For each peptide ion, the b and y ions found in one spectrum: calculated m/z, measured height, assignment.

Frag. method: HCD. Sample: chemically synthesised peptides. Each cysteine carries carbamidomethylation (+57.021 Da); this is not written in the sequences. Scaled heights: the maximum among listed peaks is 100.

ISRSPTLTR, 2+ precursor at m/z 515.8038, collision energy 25
175.119   100 y1
201.123   16 b2
357.224   47 b3
415.746   10 y7²⁺
428.748   11 b8²⁺
444.257   9 b4
459.262   12 y8²⁺
587.351   37 y5
642.357   11 b6
674.383   56 y6
755.441   25 b7
856.489   60 b8

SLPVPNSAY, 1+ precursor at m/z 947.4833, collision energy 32
182.081   4 y1
201.123   6 b2
253.118   2 y2
298.176   20 b3
340.150   4 y3
397.245   2 b4
454.193   4 y4
494.297   1 b5
551.246   100 y5
650.314   3 y6
695.372   1 b7
747.367   10 y7
766.409   1 b8
860.451   1 y8

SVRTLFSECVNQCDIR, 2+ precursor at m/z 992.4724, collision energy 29
175.119   12 y1
288.203   100 y2
343.209   5 b3
920.484   8 b8
1064.461   7 y8
1193.504   5 y9
1280.536   7 y10
1427.604   8 y11
1540.688   3 y12
1641.736   5 y13
1696.742   68 b14
1809.826   4 b15

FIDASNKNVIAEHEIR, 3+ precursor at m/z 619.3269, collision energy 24
175.119   2 y1
261.160   14 b2
277.656   3 y4²⁺
288.203   6 y2
342.177   1 y5²⁺
376.187   6 b3
377.696   5 y6²⁺
417.246   3 y3
434.238   5 y7²⁺
445.722   4 b8²⁺
447.224   1 b4
483.772   1 y8²⁺
495.256   6 b9²⁺
540.793   2 y9²⁺
551.798   2 b10²⁺
554.305   8 y4
587.317   1 b11²⁺
604.841   2 y10²⁺
651.838   1 b12²⁺
661.862   3 y11²⁺
683.347   8 y5
705.378   11 y12²⁺
720.367   2 b13²⁺
740.897   14 y13²⁺
754.384   27 y6
776.394   2 b7
784.889   8 b14²⁺
798.410   100 y14²⁺
841.431   1 b15²⁺
854.952   6 y15²⁺
867.468   9 y7
890.437   6 b8
966.537   1 y8
989.505   12 b9
1080.580   2 y9
1102.589   2 b10
1302.669   1 b12

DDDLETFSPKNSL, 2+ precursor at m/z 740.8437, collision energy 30
132.102   4 y1
219.134   7 y2
231.061   25 b2
333.177   3 y3
346.088   100 b3
459.172   12 b4
461.272   11 y4
558.325   66 y5
588.215   6 b5
645.357   31 y6
689.262   5 b6
792.425   10 y7
836.331   1 b7
893.473   20 y8
923.363   1 b8
1022.515   14 y9
1135.599   2 y10
1250.626   1 y11
1262.554   1 b11
1349.586   1 b12

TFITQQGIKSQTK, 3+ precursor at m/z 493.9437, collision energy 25
147.113   1 y1
248.160   1 y2
249.123   17 b2
362.207   1 b3
381.229   1 y7²⁺
445.259   1 y8²⁺
463.251   2 y4
463.255   2 b4
509.288   4 y9²⁺
509.290   4 b9²⁺
559.812   36 y10²⁺
591.346   1 y5
616.354   100 y11²⁺
689.888   8 y12²⁺
704.430   1 y6
761.452   2 y7
889.510   2 y8
1017.569   1 y9
1017.573   1 b9

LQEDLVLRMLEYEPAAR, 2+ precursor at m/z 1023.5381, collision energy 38
175.119   52 y1
242.150   28 b2
246.156   5 y2
317.193   2 y3
371.193   7 b3
414.246   100 y4
484.282   2 b8²⁺
486.219   19 b4
540.263   2 y9²⁺
543.289   6 y5
599.304   8 b5
618.314   5 y10²⁺
674.856   3 y11²⁺
698.372   5 b6
706.352   27 y6
724.390   7 y12²⁺
780.932   72 y13²⁺
835.394   8 y7
838.445   18 y14²⁺
948.479   12 y8
966.996   2 y16²⁺
967.557   4 b8
1079.519   23 y9
1098.598   2 b9
1211.682   3 b10
1340.724   14 b11
1503.788   2 b12
1632.830   14 b13

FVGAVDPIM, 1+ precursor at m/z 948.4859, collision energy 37
150.058   4 y1
247.144   47 b2
263.142   25 y2
304.166   100 b3
360.195   30 y3
375.203   26 b4
475.222   4 y4
589.298   2 b6
686.351   19 b7

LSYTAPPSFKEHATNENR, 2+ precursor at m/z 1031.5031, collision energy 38
175.119   32 y1
201.123   22 b2
289.162   21 y2
465.234   9 b4
633.295   10 y5
666.818   7 y11²⁺
704.332   25 y6
715.345   34 y12²⁺
763.871   100 y13²⁺
841.391   50 y7
970.434   38 y8
1098.529   27 y9
1332.629   14 y11
1429.682   29 y12
1526.735   45 y13

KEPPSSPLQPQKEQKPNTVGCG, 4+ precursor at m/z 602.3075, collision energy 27
236.070   25 y2
258.145   6 b2
270.145   1 b5²⁺
293.091   13 y3
313.661   2 b6²⁺
355.198   6 b3
362.187   18 b7²⁺
418.729   12 b8²⁺
452.250   3 b4
480.732   5 y9²⁺
481.573   5 y13³⁺
482.759   24 b9²⁺
539.282   9 b5
594.305   15 y16³⁺
595.314   5 b11²⁺
609.301   8 y11²⁺
623.316   3 y17³⁺
626.314   56 b6
638.674   4 b17³⁺
659.362   3 b12²⁺
672.357   4 b18³⁺
704.303   6 y7
705.380   10 b19³⁺
717.028   9 y20³⁺
721.856   100 y13²⁺
723.367   5 b7
723.883   3 b13²⁺
724.387   20 b20³⁺
777.730   11 b21³⁺
785.886   11 y14²⁺
787.912   8 b14²⁺
836.451   25 b8
842.428   6 y15²⁺
851.960   2 b15²⁺
890.954   10 y16²⁺
957.508   5 b17²⁺
960.457   3 y9
964.510   16 b9
1217.594   2 y11

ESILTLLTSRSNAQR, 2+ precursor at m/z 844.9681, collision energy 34
175.119   100 y1
217.082   45 b2
303.178   8 y2
330.166   58 b3
374.215   10 y3
409.715   5 y7²⁺
443.250   15 b4
460.239   6 y8²⁺
488.258   8 y4
516.781   7 y9²⁺
544.298   14 b5
573.323   9 y10²⁺
575.290   22 y5
623.847   9 y11²⁺
657.382   6 b6
680.389   12 y12²⁺
731.391   2 y6
736.931   8 y13²⁺
770.466   2 b7
780.447   39 y14²⁺
818.423   5 y7
871.513   1 b8
919.470   6 y8
1032.554   6 y9
1114.647   4 b10
1145.639   3 y10
1201.679   2 b11
1246.686   5 y11
1315.722   3 b12
1359.770   3 y12
1386.759   4 b13
1514.817   14 b14

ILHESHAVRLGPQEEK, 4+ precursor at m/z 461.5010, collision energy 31
147.113   30 y1
227.175   7 b2
276.155   16 y2
364.234   6 b3
450.909   6 y12³⁺
480.269   5 b13³⁺
493.923   6 y13³⁺
528.296   16 y9²⁺
533.257   6 y4
539.609   100 y14³⁺
563.814   13 y10²⁺
577.304   47 y15³⁺
630.309   5 y5
632.344   7 y11²⁺
675.860   20 y12²⁺
719.899   5 b13²⁺
740.381   20 y13²⁺

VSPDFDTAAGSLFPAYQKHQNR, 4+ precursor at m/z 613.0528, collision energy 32
175.119   8 y1
187.108   19 b2
381.200   16 y9³⁺
417.220   7 y3
487.252   10 y7²⁺
522.770   7 y8²⁺
554.279   26 y4
563.294   5 y15³⁺
571.297   100 y9²⁺
644.831   40 y10²⁺
682.374   13 y5
701.373   11 y11²⁺
744.889   10 y12²⁺
762.330   6 b7
773.400   30 y13²⁺
808.918   12 y14²⁺
810.433   12 y6
1141.586   26 y9

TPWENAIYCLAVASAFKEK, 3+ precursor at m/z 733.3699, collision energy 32
147.113   12 y1
404.250   13 y3
440.250   7 y8²⁺
475.769   9 y9²⁺
514.230   13 b4
551.319   17 y4
622.356   13 y5
699.310   42 b6
709.388   51 y6
780.425   100 y7
812.394   59 b7
879.493   65 y8
950.531   59 y9
975.457   27 b8
1026.498   7 b18²⁺
1063.615   21 y10
1135.488   22 b9
1223.645   10 y11
1319.609   8 b11
1386.709   14 y12